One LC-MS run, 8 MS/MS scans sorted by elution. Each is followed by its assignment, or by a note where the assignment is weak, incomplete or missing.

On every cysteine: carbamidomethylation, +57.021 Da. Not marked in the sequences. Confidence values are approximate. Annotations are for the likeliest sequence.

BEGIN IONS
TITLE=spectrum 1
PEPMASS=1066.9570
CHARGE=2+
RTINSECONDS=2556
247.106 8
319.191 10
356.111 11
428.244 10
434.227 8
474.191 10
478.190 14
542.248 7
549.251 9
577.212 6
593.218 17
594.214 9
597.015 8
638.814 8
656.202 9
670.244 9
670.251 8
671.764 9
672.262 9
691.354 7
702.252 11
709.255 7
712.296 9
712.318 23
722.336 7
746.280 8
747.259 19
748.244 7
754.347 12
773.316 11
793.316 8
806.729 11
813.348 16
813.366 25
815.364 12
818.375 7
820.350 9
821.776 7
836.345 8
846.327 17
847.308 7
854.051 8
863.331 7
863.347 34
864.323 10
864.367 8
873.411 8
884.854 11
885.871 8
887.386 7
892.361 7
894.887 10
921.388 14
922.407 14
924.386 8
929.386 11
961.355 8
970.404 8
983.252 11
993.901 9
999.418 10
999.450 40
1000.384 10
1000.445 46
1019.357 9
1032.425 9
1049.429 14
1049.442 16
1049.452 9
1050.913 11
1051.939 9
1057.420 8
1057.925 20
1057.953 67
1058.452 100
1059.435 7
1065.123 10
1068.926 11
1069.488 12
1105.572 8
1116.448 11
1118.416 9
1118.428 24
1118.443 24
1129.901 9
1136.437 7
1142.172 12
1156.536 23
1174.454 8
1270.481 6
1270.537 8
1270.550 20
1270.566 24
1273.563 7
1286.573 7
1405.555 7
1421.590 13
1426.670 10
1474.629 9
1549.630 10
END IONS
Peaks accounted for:
* 434.23 = y4
* 478.19 = b4
* 549.25 = y5
* 593.22 = b5
* 712.32 = y6
* 746.28 = b7-H2O
* 747.26 = b7-NH3
* 813.37 = y7
* 846.33 = b8-NH3
* 863.35 = b8
* 885.87 = y16 2+
* 921.39 = y17 2+
* 961.36 = b9-NH3
* 999.45 = y8
* 1000.45 = y8 iso1
* 1057.95 = precursor-H2O 2+
* 1058.45 = precursor-NH3 2+
* 1116.45 = b11-H2O
* 1270.57 = y11
* 1421.59 = b13
* 1426.67 = y13
Candidate peptides: {"QYAN[+0.9840]DNGVDGVWTYDDATK": "probable", "Q[+0.9840]YANDNGVDGVWTYDDATK": "unlikely", "QYANDN[+0.9840]GVDGVWTYDDATK": "unlikely"}
Mods: deamidation on N4

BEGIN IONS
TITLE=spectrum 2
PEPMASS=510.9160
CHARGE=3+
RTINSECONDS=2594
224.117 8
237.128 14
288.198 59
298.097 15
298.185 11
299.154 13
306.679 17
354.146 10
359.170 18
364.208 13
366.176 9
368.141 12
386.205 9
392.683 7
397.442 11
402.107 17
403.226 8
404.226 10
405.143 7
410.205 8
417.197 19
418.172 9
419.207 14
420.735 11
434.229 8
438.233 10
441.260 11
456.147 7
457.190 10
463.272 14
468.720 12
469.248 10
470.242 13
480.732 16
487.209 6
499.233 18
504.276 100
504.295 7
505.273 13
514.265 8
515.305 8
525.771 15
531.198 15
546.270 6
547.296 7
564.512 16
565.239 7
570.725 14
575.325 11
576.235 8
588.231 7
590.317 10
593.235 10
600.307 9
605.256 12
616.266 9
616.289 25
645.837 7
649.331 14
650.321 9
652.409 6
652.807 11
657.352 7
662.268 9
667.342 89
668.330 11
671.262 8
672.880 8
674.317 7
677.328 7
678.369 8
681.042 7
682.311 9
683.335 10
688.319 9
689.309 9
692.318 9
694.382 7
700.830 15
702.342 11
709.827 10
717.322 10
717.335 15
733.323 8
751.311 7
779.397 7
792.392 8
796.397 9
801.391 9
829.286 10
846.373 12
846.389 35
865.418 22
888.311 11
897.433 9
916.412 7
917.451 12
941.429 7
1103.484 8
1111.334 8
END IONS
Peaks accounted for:
* 288.20 = y2
* 359.17 = b5 2+
* 386.21 = y3-NH3
* 403.23 = y3
* 504.28 = y4
* 616.29 = b4
* 649.33 = y5-H2O
* 650.32 = y5-NH3
* 667.34 = y5
* 700.83 = y10-NH3 2+
* 717.34 = b5
* 796.40 = y6-H2O
* 846.39 = b6-H2O
* 897.43 = y7-H2O
Candidate peptides: {"IW[+15.9949]HYTFYTDLR": "possible", "IWH[+15.9949]YTFYTDLR": "unlikely"}

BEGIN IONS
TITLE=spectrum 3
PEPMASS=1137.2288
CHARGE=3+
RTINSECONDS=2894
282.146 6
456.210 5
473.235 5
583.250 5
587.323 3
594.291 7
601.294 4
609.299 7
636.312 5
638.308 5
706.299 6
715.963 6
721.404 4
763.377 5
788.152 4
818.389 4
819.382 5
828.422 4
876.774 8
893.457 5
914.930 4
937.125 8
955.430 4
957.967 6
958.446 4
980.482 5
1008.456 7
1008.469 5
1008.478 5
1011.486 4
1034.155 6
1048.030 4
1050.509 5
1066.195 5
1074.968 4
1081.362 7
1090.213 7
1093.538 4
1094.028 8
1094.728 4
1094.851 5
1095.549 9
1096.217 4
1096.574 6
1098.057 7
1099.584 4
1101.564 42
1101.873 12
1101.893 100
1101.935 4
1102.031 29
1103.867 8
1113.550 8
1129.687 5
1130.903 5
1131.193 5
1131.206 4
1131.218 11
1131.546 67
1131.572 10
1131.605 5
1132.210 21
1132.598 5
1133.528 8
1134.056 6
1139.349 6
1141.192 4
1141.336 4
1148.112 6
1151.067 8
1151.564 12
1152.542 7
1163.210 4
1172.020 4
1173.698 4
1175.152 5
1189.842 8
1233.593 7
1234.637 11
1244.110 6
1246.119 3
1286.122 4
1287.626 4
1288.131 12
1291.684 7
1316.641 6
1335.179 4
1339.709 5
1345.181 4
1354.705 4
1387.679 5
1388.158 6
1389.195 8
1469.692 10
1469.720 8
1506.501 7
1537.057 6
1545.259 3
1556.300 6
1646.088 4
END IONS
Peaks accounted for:
* 456.21 = b5-NH3
* 473.24 = b5
* 706.30 = b7-NH3
* 763.38 = y14 2+
* 819.38 = b8-NH3
* 1008.48 = y19 2+
* 1131.22 = precursor-H2O 3+
* 1131.55 = precursor-NH3 3+
* 1151.07 = y22 2+
* 1151.56 = y22 2+ iso1
* 1244.11 = y24 2+
* 1287.63 = y25 2+
* 1288.13 = y25 2+ iso1
* 1335.18 = y26-H2O 2+
* 1387.68 = y27 2+
* 1545.26 = y30-H2O 2+
Candidate peptides: {"QSSGLYSLSSVVSVTSSSQPVTCNVAHP[+15.9949]ATNTK": "unlikely", "QSSGLYSLSSVVSVTSSSQP[+15.9949]VTCNVAHPATNTK": "unlikely", "QSSGLYSLSSVVSVTSSSQPVTCNVAH[+15.9949]PATNTK": "unlikely"}

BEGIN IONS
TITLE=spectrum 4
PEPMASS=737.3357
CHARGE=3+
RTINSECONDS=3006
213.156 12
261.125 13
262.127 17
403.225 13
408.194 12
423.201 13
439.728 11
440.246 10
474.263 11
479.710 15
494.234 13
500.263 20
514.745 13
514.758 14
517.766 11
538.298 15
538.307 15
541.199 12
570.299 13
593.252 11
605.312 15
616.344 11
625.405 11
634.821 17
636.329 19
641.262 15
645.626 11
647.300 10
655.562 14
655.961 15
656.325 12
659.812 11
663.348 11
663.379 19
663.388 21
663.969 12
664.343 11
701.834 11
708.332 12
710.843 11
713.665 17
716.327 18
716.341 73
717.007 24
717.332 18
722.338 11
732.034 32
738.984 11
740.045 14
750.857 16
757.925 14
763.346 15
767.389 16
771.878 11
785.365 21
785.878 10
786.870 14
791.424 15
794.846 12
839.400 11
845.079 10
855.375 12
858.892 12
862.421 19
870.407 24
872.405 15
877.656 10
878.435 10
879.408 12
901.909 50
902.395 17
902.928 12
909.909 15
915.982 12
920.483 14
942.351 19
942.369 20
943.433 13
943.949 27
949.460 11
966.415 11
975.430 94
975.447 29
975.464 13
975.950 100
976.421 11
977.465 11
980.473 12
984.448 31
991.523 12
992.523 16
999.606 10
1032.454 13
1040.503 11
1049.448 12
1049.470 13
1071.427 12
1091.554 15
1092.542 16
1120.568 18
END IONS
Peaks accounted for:
* 261.13 = b2
* 408.19 = b3
* 570.30 = b10 2+
* 634.82 = b11 2+
* 641.26 = y5
* 785.37 = b13 2+
* 794.85 = y13-H2O 2+
* 870.41 = b7
* 901.91 = y15 2+
* 942.37 = y7
* 975.45 = y16 2+
* 1032.45 = b17 2+
* 1071.43 = y8
Candidate peptides: {"LM[+15.9949]FPVEHGVIEDWMAM[+31.9898]EK": "unlikely", "LM[+15.9949]FPVEHGVIEDWM[+31.9898]AMEK": "unlikely"}

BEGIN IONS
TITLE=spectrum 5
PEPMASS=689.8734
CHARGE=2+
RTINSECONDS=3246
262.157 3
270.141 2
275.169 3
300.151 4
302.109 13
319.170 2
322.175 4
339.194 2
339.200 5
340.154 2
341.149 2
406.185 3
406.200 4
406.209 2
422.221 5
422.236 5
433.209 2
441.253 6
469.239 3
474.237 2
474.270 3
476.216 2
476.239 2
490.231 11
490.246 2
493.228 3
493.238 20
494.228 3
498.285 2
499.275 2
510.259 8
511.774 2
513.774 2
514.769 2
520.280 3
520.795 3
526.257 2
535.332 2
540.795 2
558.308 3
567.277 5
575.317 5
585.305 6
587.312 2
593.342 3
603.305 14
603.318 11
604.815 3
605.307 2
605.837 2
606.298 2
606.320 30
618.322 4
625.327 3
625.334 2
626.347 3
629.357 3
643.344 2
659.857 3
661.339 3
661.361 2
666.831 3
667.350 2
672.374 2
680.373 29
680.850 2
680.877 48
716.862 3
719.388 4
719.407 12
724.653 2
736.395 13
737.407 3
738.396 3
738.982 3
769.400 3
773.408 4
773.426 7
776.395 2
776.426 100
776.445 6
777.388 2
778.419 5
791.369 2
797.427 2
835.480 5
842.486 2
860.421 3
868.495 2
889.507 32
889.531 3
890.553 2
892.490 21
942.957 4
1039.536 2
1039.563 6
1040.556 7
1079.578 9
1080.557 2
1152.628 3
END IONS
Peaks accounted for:
* 275.17 = y3
* 322.18 = b3-NH3
* 339.20 = b3
* 422.24 = y4
* 469.24 = b4-NH3
* 511.77 = y10-NH3 2+
* 520.28 = y10 2+
* 526.26 = b5-NH3
* 535.33 = y5
* 625.33 = b6-NH3
* 680.37 = precursor-H2O 2+
* 680.88 = precursor-NH3 2+
* 736.40 = y7
* 738.40 = b7-H2O
* 835.48 = y8
* 892.49 = y9
* 1039.56 = y10
* 1152.63 = y11
Candidate peptides: {"QPIFGVNSIFAGK at M+1": "likely", "Q[+0.9840]PIFGVNSIFAGK": "unlikely"}

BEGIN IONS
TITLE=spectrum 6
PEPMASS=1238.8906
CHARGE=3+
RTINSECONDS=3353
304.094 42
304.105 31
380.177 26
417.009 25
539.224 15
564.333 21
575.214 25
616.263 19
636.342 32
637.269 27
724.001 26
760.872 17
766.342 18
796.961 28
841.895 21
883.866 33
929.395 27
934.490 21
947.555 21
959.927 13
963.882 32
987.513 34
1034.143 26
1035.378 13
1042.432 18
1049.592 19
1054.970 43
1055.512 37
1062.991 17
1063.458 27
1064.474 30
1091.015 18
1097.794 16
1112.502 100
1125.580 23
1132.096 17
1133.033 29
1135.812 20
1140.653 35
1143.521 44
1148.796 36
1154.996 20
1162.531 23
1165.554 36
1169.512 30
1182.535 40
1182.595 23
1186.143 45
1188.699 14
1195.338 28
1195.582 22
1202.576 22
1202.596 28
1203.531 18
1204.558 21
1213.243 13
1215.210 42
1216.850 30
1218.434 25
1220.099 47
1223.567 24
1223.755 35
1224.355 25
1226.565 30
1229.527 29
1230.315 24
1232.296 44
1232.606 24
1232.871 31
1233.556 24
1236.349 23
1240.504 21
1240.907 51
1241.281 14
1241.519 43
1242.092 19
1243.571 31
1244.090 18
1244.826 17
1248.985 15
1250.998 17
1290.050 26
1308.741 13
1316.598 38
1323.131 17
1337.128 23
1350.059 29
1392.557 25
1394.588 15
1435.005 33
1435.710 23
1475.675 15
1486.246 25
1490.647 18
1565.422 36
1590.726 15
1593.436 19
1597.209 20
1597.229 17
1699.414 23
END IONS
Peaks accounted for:
* 637.27 = y5
* 1042.43 = y8
* 1112.50 = b21 2+
* 1232.87 = precursor-NH3 3+
* 1243.57 = b23 2+
* 1490.65 = y11
Candidate peptides: {"M[+15.9949]YFLTAHHCGMGTASTAASIVVYWNYQNSTCR at M+1": "unlikely"}

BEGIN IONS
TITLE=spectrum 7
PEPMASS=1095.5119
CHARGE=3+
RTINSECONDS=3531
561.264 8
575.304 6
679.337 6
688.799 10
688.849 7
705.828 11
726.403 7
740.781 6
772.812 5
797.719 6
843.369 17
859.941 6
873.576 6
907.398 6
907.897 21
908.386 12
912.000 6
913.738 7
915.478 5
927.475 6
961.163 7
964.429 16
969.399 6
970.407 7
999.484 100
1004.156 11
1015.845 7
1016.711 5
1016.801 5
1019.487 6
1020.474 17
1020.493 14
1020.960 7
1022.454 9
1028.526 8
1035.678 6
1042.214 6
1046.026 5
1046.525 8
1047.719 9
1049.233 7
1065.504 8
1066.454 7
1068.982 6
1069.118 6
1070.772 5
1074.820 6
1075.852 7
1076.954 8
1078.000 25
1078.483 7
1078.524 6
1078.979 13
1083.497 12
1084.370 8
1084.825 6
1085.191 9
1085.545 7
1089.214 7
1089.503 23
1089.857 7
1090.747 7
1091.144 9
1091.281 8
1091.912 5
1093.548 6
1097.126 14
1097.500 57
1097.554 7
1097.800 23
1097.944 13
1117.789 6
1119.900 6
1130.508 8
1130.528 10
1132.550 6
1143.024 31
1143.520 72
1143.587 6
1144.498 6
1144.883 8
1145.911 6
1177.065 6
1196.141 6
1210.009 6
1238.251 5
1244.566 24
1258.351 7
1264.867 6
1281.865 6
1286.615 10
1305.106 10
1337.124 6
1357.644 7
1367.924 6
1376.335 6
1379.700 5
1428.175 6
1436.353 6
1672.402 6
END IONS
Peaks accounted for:
* 561.26 = y4
* 679.34 = y11 2+
* 843.37 = b14 2+
* 907.90 = b15 2+
* 964.43 = b16 2+
* 999.48 = y8
* 1020.96 = b17 2+
* 1068.98 = b18-H2O 2+
* 1078.00 = b18 2+
* 1089.50 = precursor-H2O 3+
* 1130.53 = y9
* 1143.52 = b19 2+
* 1244.57 = y10
* 1305.11 = y21 2+
* 1357.64 = y11
Candidate peptides: {"ADNNFNKEQQN[+0.9840]AFYEILNMPNLNEEQR": "unlikely", "ADNNFNKEQQ[+0.9840]NAFYEILNMPNLNEEQR": "unlikely", "ADNNFNKEQ[+0.9840]QNAFYEILNMPNLNEEQR": "unlikely", "ADNN[+0.9840]FNKEQQNAFYEILNMPNLNEEQR": "unlikely"}

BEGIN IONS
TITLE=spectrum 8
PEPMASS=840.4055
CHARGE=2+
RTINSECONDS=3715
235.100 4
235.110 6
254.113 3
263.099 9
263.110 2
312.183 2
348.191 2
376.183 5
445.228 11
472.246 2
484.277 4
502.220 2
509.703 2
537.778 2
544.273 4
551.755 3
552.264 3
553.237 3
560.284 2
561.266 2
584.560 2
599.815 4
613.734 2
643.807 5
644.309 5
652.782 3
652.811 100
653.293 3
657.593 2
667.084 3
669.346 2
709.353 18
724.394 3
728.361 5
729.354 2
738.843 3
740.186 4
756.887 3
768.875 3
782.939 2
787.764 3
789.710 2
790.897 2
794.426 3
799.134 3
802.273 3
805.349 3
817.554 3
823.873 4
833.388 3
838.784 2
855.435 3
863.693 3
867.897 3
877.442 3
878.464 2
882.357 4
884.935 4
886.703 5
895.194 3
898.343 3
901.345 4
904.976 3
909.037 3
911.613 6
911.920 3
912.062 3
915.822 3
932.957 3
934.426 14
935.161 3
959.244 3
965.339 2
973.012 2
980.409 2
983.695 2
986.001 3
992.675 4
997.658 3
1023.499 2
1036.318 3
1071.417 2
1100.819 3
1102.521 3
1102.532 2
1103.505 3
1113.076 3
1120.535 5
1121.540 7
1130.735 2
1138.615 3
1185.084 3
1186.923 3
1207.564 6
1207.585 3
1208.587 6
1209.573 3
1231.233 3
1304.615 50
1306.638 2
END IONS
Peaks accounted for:
* 235.11 = a2
* 263.10 = b2
* 348.19 = a3
* 376.18 = b3
* 551.76 = y9-H2O 2+
* 552.26 = y9-NH3 2+
* 643.81 = y11-H2O 2+
* 644.31 = y11-NH3 2+
* 652.81 = y11 2+
* 709.35 = y12 2+
* 728.36 = b7-H2O
* 833.39 = y6
* 934.43 = y7
* 1102.52 = y9-H2O
* 1103.51 = y9-NH3
* 1120.54 = y9
* 1121.54 = y9 iso1
* 1207.56 = y10
* 1304.62 = y11
Candidate peptides: {"DFLPSSVTFSW[+31.9898]SFK": "unlikely"}

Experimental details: Material from Candidatus Lokiarchaeum ossiferum was analysed. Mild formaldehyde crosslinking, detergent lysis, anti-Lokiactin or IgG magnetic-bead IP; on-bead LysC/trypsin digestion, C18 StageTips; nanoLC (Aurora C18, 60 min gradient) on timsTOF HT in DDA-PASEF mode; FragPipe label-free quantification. Experimental condition: material: formaldehyde-crosslinked cell lysate; treatment: anti-Lokiactin antibody pull-down; extract: immunoprecipitation, on-bead digest. The digesting enzyme was trypsin. Instrument used: timsTOF HT.